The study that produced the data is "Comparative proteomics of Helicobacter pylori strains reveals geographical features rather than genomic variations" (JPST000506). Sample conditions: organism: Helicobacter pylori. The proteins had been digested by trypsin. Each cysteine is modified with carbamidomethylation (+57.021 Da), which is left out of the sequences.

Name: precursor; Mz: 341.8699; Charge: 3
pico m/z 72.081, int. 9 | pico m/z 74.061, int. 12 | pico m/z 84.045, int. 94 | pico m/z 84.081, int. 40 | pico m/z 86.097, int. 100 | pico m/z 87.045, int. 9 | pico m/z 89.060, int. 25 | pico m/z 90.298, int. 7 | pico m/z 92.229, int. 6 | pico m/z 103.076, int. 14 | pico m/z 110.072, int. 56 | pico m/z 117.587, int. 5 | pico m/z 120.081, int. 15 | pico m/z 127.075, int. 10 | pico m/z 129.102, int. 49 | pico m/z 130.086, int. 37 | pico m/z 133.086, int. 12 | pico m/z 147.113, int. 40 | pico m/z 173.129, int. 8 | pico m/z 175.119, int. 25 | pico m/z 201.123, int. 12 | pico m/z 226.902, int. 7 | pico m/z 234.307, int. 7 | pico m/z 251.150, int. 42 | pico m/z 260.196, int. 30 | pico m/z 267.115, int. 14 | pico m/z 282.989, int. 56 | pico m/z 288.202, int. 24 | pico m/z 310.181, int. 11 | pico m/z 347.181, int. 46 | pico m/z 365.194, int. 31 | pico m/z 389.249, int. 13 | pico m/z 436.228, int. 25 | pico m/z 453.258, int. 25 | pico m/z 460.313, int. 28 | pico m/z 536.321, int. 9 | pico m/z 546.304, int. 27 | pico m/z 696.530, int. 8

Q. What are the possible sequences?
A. {"HLNAQSLLK": 0.99}

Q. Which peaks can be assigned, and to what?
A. 147.113: y1; 74.061: y1 2+; 260.196: y2; 460.313: y4; 251.150: b2; 365.194: b3; 436.228: b4; 129.102: y1-H2O; 130.086: y1-NH3; 347.181: b3-H2O; 173.129: int. SL-CO; 201.123: int. SL; 84.045: Imm-Q-NH3; 84.081: Imm-K-NH3; 86.097: Imm-L/I; 110.072: Imm-H

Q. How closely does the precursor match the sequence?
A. From the calculated m/z, 341.8697, an error of +0.6 ppm follows.

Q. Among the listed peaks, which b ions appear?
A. b2, b3 and b4.

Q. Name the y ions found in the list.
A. y1, y2 and y4.